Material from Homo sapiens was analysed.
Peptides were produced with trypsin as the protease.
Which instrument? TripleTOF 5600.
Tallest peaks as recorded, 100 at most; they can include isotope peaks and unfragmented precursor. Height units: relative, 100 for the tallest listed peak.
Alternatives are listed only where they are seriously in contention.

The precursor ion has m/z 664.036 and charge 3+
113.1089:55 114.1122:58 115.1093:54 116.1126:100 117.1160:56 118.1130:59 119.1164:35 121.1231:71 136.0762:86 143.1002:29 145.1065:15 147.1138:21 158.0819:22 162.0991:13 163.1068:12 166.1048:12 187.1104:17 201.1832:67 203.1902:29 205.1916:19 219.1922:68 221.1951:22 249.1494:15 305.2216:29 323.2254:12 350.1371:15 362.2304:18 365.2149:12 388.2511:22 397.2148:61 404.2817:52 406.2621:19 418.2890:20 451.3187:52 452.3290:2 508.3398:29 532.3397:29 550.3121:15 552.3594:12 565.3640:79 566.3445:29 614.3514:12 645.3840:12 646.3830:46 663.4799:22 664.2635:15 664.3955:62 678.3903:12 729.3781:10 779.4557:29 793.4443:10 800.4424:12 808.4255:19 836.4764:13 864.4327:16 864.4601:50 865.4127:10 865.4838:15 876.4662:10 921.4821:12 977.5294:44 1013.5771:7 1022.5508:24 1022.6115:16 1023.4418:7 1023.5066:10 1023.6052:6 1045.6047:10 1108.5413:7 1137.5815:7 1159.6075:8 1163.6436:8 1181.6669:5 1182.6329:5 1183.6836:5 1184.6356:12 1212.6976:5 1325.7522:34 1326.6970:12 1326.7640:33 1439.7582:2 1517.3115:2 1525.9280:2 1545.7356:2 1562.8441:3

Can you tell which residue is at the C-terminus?
That is lysine (K).

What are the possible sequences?
1) (itraq8)-VQNM(ox)ALYADVGGK(itraq8) (99%)

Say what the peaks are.
113.11: reporter ion, 114.11: reporter ion, 115.11: reporter ion, 116.11: reporter ion, 117.12: reporter ion, 118.11: reporter ion, 119.12: reporter ion, 136.08: immonium Y, 350.14: internal-YAD, 404.28: b1, 451.32: y1, 508.34: y2, 532.34: b2, 565.36: y3, 646.38: b3, 779.46: y5, 864.46: b5, 1326.70: y10-H2O

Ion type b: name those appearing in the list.
b1, b2, b3 and b5.

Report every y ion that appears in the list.
y1, y2, y3 and y5.

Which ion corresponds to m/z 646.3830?
What appears at m/z 646.3830 is b3, namely the first 3 residues (VQN), charge 1+.